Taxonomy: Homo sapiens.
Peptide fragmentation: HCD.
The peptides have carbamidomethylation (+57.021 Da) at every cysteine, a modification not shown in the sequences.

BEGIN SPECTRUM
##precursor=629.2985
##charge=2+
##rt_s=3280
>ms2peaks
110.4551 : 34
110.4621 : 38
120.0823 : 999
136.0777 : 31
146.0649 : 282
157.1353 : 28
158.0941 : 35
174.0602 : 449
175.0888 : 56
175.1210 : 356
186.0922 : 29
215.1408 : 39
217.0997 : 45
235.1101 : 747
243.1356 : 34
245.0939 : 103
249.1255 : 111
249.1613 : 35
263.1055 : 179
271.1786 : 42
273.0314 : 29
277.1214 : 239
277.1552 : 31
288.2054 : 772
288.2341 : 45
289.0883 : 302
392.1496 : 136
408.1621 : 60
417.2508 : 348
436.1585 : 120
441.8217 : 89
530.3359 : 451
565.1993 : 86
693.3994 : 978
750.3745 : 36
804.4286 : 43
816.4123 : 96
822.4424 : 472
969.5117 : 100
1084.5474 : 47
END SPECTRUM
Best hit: [Acetyl]-MDFEYLEIR (confidence 99%)
Intensity explained: 92%
From protein: Myeloid differentiation primary response protein MyD88 (MYD88, Q99836)
Precursor neutral mass: 1256.582 Da
Order taken from the database: none
Peak assignments: 120.0823 is imm(F), 136.0777 is imm(Y), 146.0649 is a_1, 158.0941 is y_1-NH3, 174.0602 is b_1, 175.1210 is y_1, 215.1408 is LE-CO internal, 235.1101 is DF-CO internal, 243.1356 is LE internal, 249.1255 is FE-CO internal, 249.1613 is YL-CO internal, 263.1055 is DF internal, 271.1786 is y_2-NH3, 277.1214 is FE internal, 277.1552 is YL internal, 288.2054 is y_2, 289.0883 is b_2, 392.1496 is DFE internal, 408.1621 is a_3, 417.2508 is y_3, 436.1585 is b_3, 530.3359 is y_4, 565.1993 is b_4, 693.3994 is y_5, 804.4286 is y_6-H2O, 822.4424 is y_6, 969.5117 is y_7, 1084.5474 is y_8